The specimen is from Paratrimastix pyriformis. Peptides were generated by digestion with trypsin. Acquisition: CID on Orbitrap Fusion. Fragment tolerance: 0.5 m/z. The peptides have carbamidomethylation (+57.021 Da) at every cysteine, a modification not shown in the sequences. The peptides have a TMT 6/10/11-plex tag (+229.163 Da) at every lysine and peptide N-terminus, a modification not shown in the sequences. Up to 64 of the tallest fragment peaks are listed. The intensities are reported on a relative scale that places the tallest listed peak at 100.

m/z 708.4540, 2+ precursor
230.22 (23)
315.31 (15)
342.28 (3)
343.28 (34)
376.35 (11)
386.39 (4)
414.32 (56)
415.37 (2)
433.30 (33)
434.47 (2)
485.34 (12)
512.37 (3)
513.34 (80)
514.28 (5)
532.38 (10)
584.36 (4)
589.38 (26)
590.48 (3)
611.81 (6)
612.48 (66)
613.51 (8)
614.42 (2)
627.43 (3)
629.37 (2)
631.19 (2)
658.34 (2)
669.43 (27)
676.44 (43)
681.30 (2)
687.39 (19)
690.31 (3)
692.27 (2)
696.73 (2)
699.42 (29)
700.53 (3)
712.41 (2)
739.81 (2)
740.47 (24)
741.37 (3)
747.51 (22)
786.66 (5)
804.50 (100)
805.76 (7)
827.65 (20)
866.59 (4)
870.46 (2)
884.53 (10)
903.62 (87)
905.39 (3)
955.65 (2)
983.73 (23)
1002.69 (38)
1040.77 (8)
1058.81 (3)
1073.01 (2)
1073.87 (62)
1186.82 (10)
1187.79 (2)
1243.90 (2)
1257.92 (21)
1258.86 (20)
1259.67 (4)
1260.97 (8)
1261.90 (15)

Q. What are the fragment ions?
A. y1 (376.35); y2 (433.30); y3 (532.38); y4 (589.38); y5 (676.44); y6 (747.51); y7 (804.50); y8 (903.62); y9 (1002.69); y10 (1073.87); b1 (343.28); b2 (414.32); b3 (513.34); b4 (612.48); b5 (669.43); b6 (740.47); b7 (827.65); b8 (884.53); b9 (983.73); b10 (1040.77); b8-H2O (866.59); a1 (315.31); a2 (386.39); a3 (485.34); a9 (955.65); prec-H2O(2+) (699.42); y2 isotope (434.47); b3 isotope (514.28); y4 isotope (590.48); b4 isotope (613.51); b6 isotope (741.37)

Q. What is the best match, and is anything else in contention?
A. IAVVGASGVGK
How sure: very high

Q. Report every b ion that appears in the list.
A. b1, b2, b3, b4, b5, b6, b7, b8, b9 and b10.

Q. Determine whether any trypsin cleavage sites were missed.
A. None present.

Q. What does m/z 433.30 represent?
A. The annotation at m/z 433.30 is y2, which stands for the last 2 residues (GK), charge 1+.

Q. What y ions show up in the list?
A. y1, y2, y3, y4, y5, y6, y7, y8, y9 and y10.